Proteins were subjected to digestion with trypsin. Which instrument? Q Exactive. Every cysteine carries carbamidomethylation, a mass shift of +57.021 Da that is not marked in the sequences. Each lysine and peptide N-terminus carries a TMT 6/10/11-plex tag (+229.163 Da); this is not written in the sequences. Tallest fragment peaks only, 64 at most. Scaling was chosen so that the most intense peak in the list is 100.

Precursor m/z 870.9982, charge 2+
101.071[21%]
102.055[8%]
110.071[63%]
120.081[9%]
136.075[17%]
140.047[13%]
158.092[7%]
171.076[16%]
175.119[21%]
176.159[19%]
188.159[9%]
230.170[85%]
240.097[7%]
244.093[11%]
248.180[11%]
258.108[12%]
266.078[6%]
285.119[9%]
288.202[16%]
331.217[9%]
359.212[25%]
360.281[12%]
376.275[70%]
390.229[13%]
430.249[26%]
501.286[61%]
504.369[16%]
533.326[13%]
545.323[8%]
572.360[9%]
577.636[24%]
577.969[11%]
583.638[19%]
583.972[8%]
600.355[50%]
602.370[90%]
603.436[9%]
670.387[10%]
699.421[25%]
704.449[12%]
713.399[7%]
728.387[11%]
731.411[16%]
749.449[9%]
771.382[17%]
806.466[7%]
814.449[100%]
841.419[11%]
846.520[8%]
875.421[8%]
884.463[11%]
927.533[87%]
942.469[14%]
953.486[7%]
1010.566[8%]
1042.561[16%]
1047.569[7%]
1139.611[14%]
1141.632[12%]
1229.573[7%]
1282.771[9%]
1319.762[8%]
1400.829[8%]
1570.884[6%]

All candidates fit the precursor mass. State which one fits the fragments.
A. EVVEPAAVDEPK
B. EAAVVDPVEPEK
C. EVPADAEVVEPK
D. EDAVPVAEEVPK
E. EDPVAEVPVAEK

B, i.e. EAAVVDPVEPEK.

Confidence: 90%
Interpreted peaks:
102.055  imm E
230.170  whole tag
331.217  a1
359.212  b1
376.275  y1
430.249  b2
501.286  b3
572.360  a4
600.355  b4
602.370  y3
699.421  b5
713.399  y4-18
731.411  y4
814.449  b6
927.533  y6
1010.566  b8
1042.561  y7
1139.611  b9
1141.632  y8